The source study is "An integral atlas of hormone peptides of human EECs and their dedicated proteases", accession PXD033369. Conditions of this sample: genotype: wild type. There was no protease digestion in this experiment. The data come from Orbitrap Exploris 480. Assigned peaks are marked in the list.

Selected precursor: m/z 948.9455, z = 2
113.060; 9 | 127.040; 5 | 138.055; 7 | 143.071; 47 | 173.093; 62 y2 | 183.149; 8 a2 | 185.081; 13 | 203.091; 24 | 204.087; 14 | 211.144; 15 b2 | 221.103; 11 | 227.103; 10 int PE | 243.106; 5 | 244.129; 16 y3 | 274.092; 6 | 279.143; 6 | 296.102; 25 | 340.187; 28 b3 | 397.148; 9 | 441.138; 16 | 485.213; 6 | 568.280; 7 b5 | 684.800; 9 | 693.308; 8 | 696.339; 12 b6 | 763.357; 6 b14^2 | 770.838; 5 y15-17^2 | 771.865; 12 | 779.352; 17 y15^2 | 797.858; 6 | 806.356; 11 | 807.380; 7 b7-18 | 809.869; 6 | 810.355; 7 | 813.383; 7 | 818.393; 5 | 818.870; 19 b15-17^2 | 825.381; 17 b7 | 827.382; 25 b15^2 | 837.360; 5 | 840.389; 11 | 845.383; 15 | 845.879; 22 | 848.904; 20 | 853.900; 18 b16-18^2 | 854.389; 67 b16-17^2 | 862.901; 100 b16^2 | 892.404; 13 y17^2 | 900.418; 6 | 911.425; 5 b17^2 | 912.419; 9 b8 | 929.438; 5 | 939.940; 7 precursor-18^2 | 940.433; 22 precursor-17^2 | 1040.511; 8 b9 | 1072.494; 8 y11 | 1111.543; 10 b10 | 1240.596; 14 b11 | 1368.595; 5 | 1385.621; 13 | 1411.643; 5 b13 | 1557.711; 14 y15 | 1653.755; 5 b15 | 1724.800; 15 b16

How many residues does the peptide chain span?
The peptide is 18 residues long.

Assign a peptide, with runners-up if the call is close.
LPEPMQESKAEGNNQAPG
Estimated probability: 0.99

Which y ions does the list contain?
y2, y3, y11, y15 and y17.